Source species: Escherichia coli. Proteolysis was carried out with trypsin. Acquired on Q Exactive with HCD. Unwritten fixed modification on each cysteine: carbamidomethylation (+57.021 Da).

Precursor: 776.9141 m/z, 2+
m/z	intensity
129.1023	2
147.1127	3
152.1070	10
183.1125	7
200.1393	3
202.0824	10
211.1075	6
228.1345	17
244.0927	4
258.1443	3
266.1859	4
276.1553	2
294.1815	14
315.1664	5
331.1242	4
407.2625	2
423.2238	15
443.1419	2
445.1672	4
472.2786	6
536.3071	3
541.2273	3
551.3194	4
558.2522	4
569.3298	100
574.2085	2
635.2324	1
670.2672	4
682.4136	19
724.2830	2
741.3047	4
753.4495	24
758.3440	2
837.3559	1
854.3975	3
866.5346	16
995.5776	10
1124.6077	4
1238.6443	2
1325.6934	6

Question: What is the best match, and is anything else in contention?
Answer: INSNEELALPK[Crotonyl]EK
Chance of being right: 99%

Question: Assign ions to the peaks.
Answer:
y1 147.1127
y2 276.1553
y3 472.2786
y4 569.3298
y5 682.4136
y6 753.4495
y7 866.5346
y8 995.5776
y11 1325.6934
b2 228.1345
b3 315.1664
b5 558.2522
y1-H2O 129.1023
y2-H2O 258.1443
y4-H2O 551.3194
b2-NH3 211.1075
b5-NH3 541.2273
b6-NH3 670.2672
b8-NH3 854.3975
a2 200.1393
NS internal 202.0824
NE internal 244.0927
PK[Crotonyl]-CO internal 266.1859
PK[Crotonyl] internal 294.1815
SNE internal 331.1242
LPK[Crotonyl] internal 407.2625
PK[Crotonyl]E internal 423.2238
NSNE internal 445.1672
LPK[Crotonyl]E internal 536.3071

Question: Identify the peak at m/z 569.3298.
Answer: The peak at m/z 569.3298 is the ion y4, which here means the last 4 residues (PKEK), charge 1+.

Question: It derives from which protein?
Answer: S-ribosylhomocysteine lyase (luxS, Q8X902), residues 153 to 165.

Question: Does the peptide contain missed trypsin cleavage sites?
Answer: The peptide contains none.